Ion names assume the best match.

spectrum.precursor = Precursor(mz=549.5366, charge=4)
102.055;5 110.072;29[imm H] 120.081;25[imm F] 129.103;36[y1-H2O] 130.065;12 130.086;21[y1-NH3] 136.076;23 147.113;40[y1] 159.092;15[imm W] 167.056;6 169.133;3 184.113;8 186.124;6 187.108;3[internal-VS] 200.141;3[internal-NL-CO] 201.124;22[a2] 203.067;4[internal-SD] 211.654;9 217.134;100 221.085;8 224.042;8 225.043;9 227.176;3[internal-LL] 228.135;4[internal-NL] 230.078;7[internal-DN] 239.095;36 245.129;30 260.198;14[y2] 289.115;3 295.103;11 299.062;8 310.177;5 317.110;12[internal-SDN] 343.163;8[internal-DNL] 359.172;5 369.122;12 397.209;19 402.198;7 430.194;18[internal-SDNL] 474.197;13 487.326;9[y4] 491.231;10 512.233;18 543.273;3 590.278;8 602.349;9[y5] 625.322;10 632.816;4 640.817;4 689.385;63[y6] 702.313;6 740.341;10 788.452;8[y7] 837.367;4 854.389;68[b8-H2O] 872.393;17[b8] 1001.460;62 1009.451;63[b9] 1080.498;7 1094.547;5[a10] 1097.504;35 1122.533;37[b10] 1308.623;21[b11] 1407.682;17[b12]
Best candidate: DLDRAN(-17.03)GFHLWVVSDNLLK (weak)
Precursor neutral mass: 2194.117 Da

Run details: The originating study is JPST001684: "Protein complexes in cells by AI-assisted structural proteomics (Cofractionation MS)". The sample derives from Bacillus subtilis subsp. subtilis str. 168. The sample: strain: 168. The peptides come from proteins digested with trypsin. For these measurements the instrument was Q Exactive.